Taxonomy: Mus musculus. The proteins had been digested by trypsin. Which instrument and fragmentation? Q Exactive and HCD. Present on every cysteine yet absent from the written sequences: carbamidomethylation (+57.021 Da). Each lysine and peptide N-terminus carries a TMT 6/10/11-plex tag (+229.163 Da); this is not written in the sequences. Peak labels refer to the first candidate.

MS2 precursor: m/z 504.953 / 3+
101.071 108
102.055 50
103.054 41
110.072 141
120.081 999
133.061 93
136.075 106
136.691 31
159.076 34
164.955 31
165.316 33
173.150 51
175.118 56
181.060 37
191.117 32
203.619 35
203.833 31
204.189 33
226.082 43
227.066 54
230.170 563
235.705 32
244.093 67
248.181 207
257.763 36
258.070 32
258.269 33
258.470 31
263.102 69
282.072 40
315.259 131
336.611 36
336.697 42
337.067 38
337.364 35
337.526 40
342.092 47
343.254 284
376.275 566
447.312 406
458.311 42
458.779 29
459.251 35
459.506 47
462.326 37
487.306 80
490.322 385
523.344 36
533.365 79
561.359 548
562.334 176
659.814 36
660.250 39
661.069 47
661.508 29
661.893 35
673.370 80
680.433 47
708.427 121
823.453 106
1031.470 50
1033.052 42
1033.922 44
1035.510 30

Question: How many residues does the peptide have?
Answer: Residue count: 9.

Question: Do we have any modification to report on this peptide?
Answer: No reportable modification.

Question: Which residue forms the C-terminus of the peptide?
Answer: K = lysine.

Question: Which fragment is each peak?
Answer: imm. F at 120.081, y1 at 376.275, intact tag at 230.170, b3 at 561.359, y2 at 447.312, b2 at 490.322, b1 at 343.254, y3 at 562.334, a1 at 315.259, b4 at 708.427, imm. Q at 101.071, b5 at 823.453, y4-NH3 at 673.370, a3 at 533.365, internal FD at 263.102, internal DQ at 244.093, a4 at 680.433, y4-H2O²⁺ at 336.697, a2 at 462.326

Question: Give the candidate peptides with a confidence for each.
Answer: IFAFDQDAK
Confidence: very high
Not ruled out: none found

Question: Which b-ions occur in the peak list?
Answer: b1, b2, b3, b4 and b5.

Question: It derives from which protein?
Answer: 28S rRNA (cytosine-C(5))-methyltransferase (Nsun5, Q8K4F6), residues 254 to 262.